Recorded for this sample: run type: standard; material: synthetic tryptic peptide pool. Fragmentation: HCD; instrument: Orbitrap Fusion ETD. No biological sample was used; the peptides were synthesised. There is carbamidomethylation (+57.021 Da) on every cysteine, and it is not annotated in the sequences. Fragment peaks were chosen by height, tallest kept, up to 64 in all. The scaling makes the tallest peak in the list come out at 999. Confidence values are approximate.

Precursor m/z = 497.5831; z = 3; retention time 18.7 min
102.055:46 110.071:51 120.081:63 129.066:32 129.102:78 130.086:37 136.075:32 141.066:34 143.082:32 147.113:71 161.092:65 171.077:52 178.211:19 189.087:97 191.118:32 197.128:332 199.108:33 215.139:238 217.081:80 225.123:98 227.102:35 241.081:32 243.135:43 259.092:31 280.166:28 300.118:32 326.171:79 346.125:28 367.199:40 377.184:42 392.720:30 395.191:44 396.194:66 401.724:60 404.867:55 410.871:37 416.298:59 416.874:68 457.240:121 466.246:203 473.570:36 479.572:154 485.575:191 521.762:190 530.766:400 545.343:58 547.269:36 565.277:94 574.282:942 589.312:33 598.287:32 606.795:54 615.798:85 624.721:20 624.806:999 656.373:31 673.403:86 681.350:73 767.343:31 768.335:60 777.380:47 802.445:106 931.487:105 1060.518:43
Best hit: ELTSEEEQERLK
Confidence in the match: confident, 99%
Alternative assignments: none
Calculated mass: 1489.7260 Da; Precursor mass error: +1.0 ppm; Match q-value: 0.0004; Precursor neutral mass: 1489.727 Da; Cleavage: one end was not made by the enzyme; Order not fixed by the main ion series: R10-L11
Matched peaks:
102.055 46 a1
110.071 51 ?
120.081 63 ?
129.066 32 ?
129.102 78 y1-H2O
130.086 37 y1-NH3
136.075 32 ?
141.066 34 ?
143.082 32 ?
147.113 71 y1
161.092 65 int. TS-CO
171.077 52 int. TS-H2O
178.211 19 ?
189.087 97 int. TS
191.118 32 ?
197.128 332 ?
199.108 33 ?
215.139 238 a2
217.081 80 int. SE
225.123 98 b2-H2O
227.102 35 ?
241.081 32 int. EE-H2O
243.135 43 b2
259.092 31 int. EE
280.166 28 ?
300.118 32 ?
326.171 79 b3-H2O
346.125 28 int. SEE
367.199 40 ?
377.184 42 ?
392.720 30 y6-H2O++
395.191 44 ?
396.194 66 ?
401.724 60 y6++
404.867 55 ?
410.871 37 ?
416.298 59 y3
416.874 68 y10+++
457.240 121 y7-H2O++
466.246 203 y7++
473.570 36 ?
479.572 154 ?
485.575 191 ?
521.762 190 y8-H2O++
530.766 400 y8++
545.343 58 y4
547.269 36 ?
565.277 94 y9-H2O++
574.282 942 y9++
589.312 33 ?
598.287 32 ?
606.795 54 ?
615.798 85 y10-H2O++
624.721 20 ?
624.806 999 y10++
656.373 31 y5-NH3
673.403 86 y5
681.350 73 y11++
767.343 31 ?
768.335 60 ?
777.380 47 ?
802.445 106 y6
931.487 105 y7
1060.518 43 y8